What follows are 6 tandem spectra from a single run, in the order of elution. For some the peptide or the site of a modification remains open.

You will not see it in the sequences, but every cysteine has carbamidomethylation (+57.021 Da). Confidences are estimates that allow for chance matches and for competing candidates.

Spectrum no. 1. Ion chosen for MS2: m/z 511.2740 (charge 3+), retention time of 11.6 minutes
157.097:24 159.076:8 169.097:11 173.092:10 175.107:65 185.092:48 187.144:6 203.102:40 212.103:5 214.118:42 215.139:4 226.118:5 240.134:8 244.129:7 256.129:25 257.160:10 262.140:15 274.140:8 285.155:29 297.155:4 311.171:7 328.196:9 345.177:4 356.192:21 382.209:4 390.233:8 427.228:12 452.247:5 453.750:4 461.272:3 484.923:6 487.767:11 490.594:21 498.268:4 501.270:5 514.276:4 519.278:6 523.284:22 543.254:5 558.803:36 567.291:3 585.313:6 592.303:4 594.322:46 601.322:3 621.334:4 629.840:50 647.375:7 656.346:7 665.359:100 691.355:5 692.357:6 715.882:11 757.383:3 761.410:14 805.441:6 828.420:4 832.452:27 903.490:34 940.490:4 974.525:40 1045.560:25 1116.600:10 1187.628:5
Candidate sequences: {"TTAAAAAAAANKEKDK": "confident"}
PTMs: none
Measured neutral mass: 1530.800 Da
Fragment assignments: {"665.36": "y14²⁺", "175.11": "a2", "629.84": "y13²⁺", "185.09": "b2-H2O", "594.32": "y12²⁺", "214.12": "internal AAA", "203.10": "b2", "974.53": "y9", "558.80": "y11²⁺", "903.49": "y8", "285.16": "internal AAAA", "832.45": "y7", "256.13": "b3-H2O", "1045.56": "y10", "523.28": "y10²⁺", "262.14": "y2", "761.41": "y6", "715.88": "y15²⁺", "487.77": "y9²⁺", "173.09": "internal TA", "1116.60": "y11", "390.23": "y3", "274.14": "b3", "244.13": "y2-H2O", "647.38": "y5", "519.28": "y4", "585.31": "y12-H2O²⁺", "452.25": "y8²⁺", "501.27": "y4-H2O", "1187.63": "y12", "621.33": "y13-NH3²⁺", "498.27": "b12-H2O²⁺", "514.28": "y10-H2O²⁺", "345.18": "b4"}

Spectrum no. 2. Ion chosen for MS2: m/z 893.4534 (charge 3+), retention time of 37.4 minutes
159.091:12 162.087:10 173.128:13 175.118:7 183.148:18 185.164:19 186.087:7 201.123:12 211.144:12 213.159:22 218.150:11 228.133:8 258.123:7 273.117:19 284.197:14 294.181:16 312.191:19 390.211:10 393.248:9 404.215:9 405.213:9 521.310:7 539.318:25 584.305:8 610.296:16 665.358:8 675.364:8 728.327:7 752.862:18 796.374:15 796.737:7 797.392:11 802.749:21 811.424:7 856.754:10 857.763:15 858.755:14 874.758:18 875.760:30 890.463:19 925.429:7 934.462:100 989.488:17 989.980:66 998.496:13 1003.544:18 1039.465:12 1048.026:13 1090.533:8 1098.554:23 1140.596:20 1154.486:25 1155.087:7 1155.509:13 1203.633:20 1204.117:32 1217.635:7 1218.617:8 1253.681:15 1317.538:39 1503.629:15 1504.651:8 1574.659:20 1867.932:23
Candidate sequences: {"SGQPLTVQPGDDMVLHLSQASLGEAK": "confident"}
PTMs: none
Measured neutral mass: 2677.338 Da
Fragment assignments: {"934.46": "y18²⁺", "989.98": "y19-NH3²⁺", "539.32": "internal PLTVQ", "1867.93": "y18", "1098.55": "y21²⁺", "802.75": "y23³⁺", "1203.63": "y23²⁺", "1140.60": "y11", "890.46": "y9", "273.12": "b3", "312.19": "internal PLT", "1003.54": "y10", "183.15": "internal PL-CO", "989.49": "y19-H2O²⁺", "294.18": "internal PLT-H2O", "1253.68": "y12", "998.50": "y19²⁺", "1048.03": "y20²⁺", "211.14": "internal PL", "201.12": "y2-NH3", "218.15": "y2", "404.22": "y4", "675.36": "y7", "665.36": "b7-H2O", "584.31": "b6", "228.13": "internal VQ", "811.42": "b8", "186.09": "internal GQ", "1155.09": "y22²⁺"}
Likely also present: VIAWYDNEWGYSQR, charge 2, m/z 893.91; its peaks: y1 175.12, b2 213.16, b3 284.20, y3 390.21, y5 610.30, y6 796.37, y8 1039.47, y9 1154.49, y11 1503.63, y12 1574.66

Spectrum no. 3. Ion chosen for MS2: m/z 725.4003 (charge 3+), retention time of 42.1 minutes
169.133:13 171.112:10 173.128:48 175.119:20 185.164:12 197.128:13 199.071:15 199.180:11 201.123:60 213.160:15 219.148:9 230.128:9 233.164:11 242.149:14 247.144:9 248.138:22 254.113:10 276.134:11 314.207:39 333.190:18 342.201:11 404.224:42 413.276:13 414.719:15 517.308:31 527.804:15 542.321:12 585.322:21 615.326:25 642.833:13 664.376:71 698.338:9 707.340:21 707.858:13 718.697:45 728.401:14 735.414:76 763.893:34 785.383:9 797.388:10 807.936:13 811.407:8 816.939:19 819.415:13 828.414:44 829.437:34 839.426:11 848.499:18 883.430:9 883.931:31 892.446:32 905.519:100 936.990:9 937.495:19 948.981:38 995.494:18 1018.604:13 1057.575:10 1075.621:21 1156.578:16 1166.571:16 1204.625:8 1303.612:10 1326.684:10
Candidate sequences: {"TVLVEPTSGNTGIGLAFIAASR": "confident"}
PTMs: none
Measured neutral mass: 2173.179 Da
Fragment assignments: {"905.52": "y9", "735.41": "y7", "664.38": "y6", "201.12": "b2", "173.13": "a2", "404.22": "y4", "314.21": "b3", "517.31": "y5", "1075.62": "y11", "175.12": "y1", "816.94": "y17²⁺", "333.19": "y3", "848.50": "y8", "1156.58": "b12", "213.16": "internal VL", "242.15": "internal GLA", "413.28": "b4", "1018.60": "y10", "807.94": "y17-H2O²⁺", "542.32": "b5", "185.16": "internal VL-CO", "342.20": "internal LVE", "1326.68": "b14", "171.11": "internal GI"}

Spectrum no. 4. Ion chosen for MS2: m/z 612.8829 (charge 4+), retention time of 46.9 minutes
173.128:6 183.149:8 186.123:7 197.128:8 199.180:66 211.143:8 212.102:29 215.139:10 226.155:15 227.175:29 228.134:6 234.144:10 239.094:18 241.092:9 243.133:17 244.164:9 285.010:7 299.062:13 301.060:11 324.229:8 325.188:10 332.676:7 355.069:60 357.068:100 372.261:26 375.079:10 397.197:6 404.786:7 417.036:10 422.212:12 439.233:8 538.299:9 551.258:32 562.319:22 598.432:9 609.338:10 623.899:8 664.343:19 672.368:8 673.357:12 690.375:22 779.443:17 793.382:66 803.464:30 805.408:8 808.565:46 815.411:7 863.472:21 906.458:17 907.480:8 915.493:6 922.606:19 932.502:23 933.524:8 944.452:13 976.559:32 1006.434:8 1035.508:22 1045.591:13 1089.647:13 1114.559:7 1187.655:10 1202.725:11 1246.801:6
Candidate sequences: {"LLAGVTIAHGGVLPNINPILLPKK": "fairly confident"}
PTMs: none
Measured neutral mass: 2447.502 Da
Fragment assignments: {"199.18": "a2", "808.57": "y7", "227.18": "b2", "372.26": "y3", "922.61": "y8", "1089.65": "b12", "1202.73": "b13", "325.19": "internal LPN", "598.43": "y5", "324.23": "internal PIL", "623.90": "y11²⁺", "439.23": "internal PNIN", "404.79": "y7²⁺", "1246.80": "y11", "228.13": "internal AGV"}

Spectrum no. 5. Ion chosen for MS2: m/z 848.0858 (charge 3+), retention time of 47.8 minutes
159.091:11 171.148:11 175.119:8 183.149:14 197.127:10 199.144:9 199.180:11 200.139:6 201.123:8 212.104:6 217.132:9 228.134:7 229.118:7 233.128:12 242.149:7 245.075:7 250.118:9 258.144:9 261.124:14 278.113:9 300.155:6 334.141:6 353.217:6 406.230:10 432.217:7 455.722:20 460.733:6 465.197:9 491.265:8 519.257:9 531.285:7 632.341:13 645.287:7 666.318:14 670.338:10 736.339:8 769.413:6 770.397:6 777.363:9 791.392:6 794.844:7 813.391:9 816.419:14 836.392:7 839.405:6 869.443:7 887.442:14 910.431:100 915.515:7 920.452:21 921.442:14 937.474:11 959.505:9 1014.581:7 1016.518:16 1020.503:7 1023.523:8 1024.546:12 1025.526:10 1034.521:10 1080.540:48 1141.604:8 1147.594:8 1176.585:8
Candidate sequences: {"VVSTETAQAFADEIGIPFMETSAK": "fairly confident"}
PTMs: none
Measured neutral mass: 2541.236 Da
Fragment assignments: {"910.43": "y8", "1080.54": "y10", "455.72": "y8²⁺", "1016.52": "b10-H2O", "666.32": "y6", "887.44": "b9", "816.42": "b8", "171.15": "a2", "406.23": "y4", "670.34": "b7-H2O", "1034.52": "b10", "813.39": "y7", "199.14": "b2", "1023.52": "y9", "1176.59": "y11-NH3", "201.12": "y2-NH3", "245.08": "internal DE", "869.44": "b9-H2O", "300.16": "internal EIG", "200.14": "y2-H2O", "334.14": "internal FAD"}

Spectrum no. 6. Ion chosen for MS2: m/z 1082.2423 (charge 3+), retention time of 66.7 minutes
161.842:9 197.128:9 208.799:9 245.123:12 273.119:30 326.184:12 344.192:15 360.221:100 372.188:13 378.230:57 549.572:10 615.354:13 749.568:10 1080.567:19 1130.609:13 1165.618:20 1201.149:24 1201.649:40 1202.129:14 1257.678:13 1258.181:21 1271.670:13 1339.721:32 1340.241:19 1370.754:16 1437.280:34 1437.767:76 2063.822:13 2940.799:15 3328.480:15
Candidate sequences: {"VGSGAPVYLAAVLEYLAAEVLELAGNAARDNK": "tentative"}
Measured neutral mass: 3243.705 Da
Fragment assignments: {"1201.65": "y23²⁺ iso1", "1437.28": "y27²⁺", "273.12": "internal GSGA", "1201.15": "y23²⁺", "1258.18": "y24²⁺ iso1", "1165.62": "y22²⁺", "1080.57": "y20²⁺", "1370.75": "y13", "344.19": "a5", "1271.67": "y12", "372.19": "b5", "615.35": "internal PVYLAA", "1257.68": "y24²⁺"}

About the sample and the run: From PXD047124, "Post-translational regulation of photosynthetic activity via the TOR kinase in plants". organism=Nicotiana benthamiana. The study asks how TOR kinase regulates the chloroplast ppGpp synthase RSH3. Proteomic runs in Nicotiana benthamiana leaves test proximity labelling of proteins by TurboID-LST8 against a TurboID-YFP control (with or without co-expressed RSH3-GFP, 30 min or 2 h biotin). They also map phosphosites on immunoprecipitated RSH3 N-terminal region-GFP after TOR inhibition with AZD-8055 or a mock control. The proteins underwent trypsin digestion. Setup: Q Exactive, HCD.